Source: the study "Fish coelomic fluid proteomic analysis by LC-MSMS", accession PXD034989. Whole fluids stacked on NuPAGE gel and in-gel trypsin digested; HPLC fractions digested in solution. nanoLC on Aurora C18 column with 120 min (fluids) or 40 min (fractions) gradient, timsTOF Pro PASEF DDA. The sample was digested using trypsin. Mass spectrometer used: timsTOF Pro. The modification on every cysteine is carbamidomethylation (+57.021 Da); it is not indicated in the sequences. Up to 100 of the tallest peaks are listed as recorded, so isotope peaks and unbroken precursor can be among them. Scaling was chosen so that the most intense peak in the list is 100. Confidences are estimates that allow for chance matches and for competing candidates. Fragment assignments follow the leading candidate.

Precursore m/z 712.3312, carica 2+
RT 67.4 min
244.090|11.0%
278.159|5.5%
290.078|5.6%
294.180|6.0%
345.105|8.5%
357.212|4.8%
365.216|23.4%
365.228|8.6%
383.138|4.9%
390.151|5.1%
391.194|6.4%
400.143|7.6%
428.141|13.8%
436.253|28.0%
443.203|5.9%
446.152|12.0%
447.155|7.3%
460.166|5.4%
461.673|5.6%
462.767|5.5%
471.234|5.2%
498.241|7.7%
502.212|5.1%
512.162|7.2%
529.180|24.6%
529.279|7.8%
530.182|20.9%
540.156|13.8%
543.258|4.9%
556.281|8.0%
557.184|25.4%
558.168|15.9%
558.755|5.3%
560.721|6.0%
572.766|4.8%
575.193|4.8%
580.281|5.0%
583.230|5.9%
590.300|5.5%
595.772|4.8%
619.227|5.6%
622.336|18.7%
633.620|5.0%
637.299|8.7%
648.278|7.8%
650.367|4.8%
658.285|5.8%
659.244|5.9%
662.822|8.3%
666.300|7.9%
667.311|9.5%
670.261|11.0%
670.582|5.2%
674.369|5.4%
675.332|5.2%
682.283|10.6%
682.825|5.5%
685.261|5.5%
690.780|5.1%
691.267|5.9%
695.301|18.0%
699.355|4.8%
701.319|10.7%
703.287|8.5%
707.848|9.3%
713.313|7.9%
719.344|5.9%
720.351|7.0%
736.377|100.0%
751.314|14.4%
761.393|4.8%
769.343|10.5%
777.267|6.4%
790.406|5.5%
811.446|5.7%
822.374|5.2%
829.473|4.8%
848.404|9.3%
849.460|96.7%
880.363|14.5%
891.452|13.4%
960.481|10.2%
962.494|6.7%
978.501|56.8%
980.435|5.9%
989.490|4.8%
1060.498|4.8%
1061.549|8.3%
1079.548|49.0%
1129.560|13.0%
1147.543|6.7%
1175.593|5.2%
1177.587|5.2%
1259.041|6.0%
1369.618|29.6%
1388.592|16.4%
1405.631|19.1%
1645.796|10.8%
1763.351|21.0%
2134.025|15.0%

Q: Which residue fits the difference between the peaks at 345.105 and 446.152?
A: Taking the difference yields 101.047, in agreement with threonine (T), residue mass 101.048.

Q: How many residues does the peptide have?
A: The peptide has 12 residues.

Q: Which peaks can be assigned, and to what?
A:
* 294.180 = y2+
* 365.216 = y3+
* 436.253 = y4+
* 622.336 = y5+
* 736.377 = y6+
* 849.460 = y7+
* 978.501 = y8+
* 1079.548 = y9+
* 345.105 = b3+
* 446.152 = b4+
* 575.193 = b5+
* 719.344 = y6-NH3+
* 960.481 = y8-H2O+
* 1061.549 = y9-H2O+
* 1175.593 = y10-H2O+
* 428.141 = b4-H2O+
* 557.184 = b5-H2O+
* 558.168 = b5-NH3+
* 670.261 = b6-H2O+
* 443.203 = NWAA internal
* 460.166 = DNTE internal
* 543.258 = EINW internal
* 447.155 = b4+ isotope

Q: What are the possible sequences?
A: DDNTEINWAAFK
Estimated probability: 0.99
Not ruled out: none

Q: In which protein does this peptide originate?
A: Coactosin-like protein (LOC110494385, A0A8C7PZF1, Oncorhynchus mykiss), residues 19 to 30; the same sequence is also encoded elsewhere (other genes: 3).

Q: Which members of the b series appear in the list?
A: b3, b4 and b5.

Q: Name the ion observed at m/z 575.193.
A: The peak at m/z 575.193 is b5+: the first 5 residues (DDNTE), charge 1+.

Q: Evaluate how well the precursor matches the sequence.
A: Calculated m/z: 712.3281; error: +4.4 ppm.